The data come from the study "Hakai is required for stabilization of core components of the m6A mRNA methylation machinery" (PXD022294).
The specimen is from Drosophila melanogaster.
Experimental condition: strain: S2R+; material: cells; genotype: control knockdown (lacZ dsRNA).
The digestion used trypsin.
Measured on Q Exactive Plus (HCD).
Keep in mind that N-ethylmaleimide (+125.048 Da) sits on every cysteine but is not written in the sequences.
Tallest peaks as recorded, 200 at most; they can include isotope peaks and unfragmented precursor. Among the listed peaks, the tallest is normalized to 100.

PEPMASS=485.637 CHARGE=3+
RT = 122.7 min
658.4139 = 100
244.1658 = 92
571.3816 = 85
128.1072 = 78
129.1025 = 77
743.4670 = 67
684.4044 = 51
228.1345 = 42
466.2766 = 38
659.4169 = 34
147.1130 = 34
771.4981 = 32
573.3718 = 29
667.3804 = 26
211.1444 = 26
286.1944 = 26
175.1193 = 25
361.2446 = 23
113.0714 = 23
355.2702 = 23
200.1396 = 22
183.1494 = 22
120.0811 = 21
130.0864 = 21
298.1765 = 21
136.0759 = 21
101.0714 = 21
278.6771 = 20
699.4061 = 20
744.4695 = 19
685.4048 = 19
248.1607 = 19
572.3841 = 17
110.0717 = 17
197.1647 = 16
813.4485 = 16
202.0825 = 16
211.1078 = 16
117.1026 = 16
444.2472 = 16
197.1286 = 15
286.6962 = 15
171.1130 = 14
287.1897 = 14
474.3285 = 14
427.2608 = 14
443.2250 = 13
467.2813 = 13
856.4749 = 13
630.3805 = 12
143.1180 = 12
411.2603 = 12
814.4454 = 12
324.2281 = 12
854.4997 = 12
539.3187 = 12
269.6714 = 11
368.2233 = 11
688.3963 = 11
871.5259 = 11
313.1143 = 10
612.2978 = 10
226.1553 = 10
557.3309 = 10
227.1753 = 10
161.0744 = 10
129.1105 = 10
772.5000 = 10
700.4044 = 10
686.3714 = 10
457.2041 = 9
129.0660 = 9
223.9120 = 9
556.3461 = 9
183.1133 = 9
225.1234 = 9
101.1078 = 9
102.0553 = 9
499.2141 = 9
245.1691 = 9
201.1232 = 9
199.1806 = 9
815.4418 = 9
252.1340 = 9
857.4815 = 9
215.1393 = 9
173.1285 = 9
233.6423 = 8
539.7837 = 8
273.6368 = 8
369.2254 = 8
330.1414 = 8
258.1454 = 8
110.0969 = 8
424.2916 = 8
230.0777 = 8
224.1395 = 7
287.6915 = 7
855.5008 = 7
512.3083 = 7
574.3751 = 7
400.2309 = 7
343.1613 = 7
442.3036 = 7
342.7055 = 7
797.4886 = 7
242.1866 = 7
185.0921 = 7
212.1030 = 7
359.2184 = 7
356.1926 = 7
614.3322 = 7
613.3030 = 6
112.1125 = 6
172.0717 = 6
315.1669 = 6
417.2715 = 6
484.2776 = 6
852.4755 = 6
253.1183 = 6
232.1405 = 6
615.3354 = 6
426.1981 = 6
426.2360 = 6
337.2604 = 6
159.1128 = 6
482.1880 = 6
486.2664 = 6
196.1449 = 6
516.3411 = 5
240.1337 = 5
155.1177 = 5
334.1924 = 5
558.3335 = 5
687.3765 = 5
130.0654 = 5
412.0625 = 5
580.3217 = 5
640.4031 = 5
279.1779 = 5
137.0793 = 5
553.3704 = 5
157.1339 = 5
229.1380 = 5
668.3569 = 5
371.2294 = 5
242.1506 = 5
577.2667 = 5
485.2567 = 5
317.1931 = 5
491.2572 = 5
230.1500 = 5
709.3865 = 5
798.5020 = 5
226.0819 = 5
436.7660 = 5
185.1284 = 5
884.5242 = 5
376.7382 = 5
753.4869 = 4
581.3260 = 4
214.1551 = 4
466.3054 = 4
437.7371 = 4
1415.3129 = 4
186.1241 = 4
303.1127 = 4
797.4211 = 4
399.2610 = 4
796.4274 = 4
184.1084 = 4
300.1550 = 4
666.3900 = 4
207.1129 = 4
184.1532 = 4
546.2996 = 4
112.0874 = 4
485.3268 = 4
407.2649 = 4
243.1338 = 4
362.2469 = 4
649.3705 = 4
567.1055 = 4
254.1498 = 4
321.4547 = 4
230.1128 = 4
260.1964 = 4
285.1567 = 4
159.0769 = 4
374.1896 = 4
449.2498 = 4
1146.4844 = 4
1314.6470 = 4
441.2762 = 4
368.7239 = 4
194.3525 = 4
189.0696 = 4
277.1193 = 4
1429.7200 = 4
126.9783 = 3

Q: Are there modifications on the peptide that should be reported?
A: No.

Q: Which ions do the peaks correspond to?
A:
101.0714,Q immonium
101.1078,a1
129.1025,y1-18
130.0864,y1-17
147.1130,y1
230.1500,y2-18
242.1866,b2
248.1607,y2
269.6714,b5-18^2
278.6771,b5^2
279.1779,b5^2 13C
286.1944,y5^2
286.6962,y5^2 13C
298.1765,int(LSP)
315.1669,int(LSN)
324.2281,int(PLL)
330.1414,int(SNQ)
334.1924,b6-17^2
337.2604,b3-18
342.7055,b6^2
355.2702,b3
356.1926,int(NQL)
361.2446,y3
362.2469,y3 13C
411.2603,int(LSPL)
424.2916,b4-18
426.2360,int(QLSP)
441.2762,y8-18^2
442.3036,b4
443.2250,int(LSNQ)
474.3285,y4
539.3187,b5-17
553.3704,y5-18
556.3461,b5
571.3816,y5
572.3841,y5 13C
640.4031,y6-18
658.4139,y6
659.4169,y6 13C
666.3900,b6-18
667.3804,b6-17
684.4044,b6
685.4048,b6 13C
753.4869,y7-18
771.4981,y7
772.5000,y7 13C
797.4886,b7
884.5242,b8

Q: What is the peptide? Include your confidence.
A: KILSNQLSPLLTK (prob. 99%)

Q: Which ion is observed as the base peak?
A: Ion y6 is the peak at m/z 658.4139: the last 6 residues (SPLLTK), charge 1+.

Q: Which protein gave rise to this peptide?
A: Uncharacterized protein, isoform H (Dmel\CG7518, Q9VG05), residues 709 to 721.

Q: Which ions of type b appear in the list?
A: b2, b3, b4, b5, b6, b7 and b8.